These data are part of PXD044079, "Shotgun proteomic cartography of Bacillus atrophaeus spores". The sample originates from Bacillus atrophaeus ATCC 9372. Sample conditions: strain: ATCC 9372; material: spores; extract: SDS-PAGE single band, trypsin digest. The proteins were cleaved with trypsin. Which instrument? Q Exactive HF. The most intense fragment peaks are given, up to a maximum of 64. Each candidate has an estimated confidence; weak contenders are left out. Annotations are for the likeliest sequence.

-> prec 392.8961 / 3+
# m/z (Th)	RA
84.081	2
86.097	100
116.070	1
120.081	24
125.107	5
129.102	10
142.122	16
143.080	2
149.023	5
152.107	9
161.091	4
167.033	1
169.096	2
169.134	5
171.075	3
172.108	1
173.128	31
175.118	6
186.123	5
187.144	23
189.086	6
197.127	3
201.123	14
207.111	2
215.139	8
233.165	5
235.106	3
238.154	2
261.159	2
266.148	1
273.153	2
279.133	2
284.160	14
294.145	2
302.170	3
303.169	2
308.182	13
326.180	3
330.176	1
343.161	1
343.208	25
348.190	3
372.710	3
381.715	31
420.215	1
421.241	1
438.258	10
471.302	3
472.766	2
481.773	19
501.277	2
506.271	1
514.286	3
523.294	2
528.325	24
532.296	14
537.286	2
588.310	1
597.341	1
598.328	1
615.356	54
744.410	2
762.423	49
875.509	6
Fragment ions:
- 84.081: immonium K-NH3
- 86.097: immonium L/I
- 120.081: immonium F
- 161.091: internal-TS-CO
- 169.096: internal-PA
- 171.075: internal-TS-H2O
- 172.108: y3++
- 173.128: internal-SL-CO
- 175.118: y1+
- 186.123: internal-GK
- 187.144: a2+
- 189.086: internal-TS
- 197.127: b2-H2O+
- 201.123: internal-SL
- 207.111: internal-FS-CO
- 215.139: b2+
- 233.165: internal-LF-CO
- 235.106: internal-FS
- 261.159: internal-LF
- 273.153: internal-SGK
- 284.160: b3-H2O+
- 302.170: b3+
- 308.182: y6++
- 326.180: y3-NH3+
- 343.208: y3+
- 348.190: internal-SLF
- 372.710: y7-H2O++
- 381.715: y7++
- 438.258: y8++
- 471.302: y4+
- 472.766: y9-H2O++
- 481.773: y9++
- 523.294: y10-H2O++
- 528.325: y5+
- 532.296: y10++
- 597.341: y6-H2O+
- 598.328: y6-NH3+
- 615.356: y6+
- 744.410: y7-H2O+
- 762.423: y7+
- 875.509: y8+
Top hit: LTSLFSGKPAR, probability 99%
Mods: none
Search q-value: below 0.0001
Protein match: Probable nitronate monooxygenase (BATR1942_13470, A0ABN3ZDC5)
Protein positions: 263-273
Neutral mass: 1175.666 Da
Residues whose order the peaks leave open: P9-A10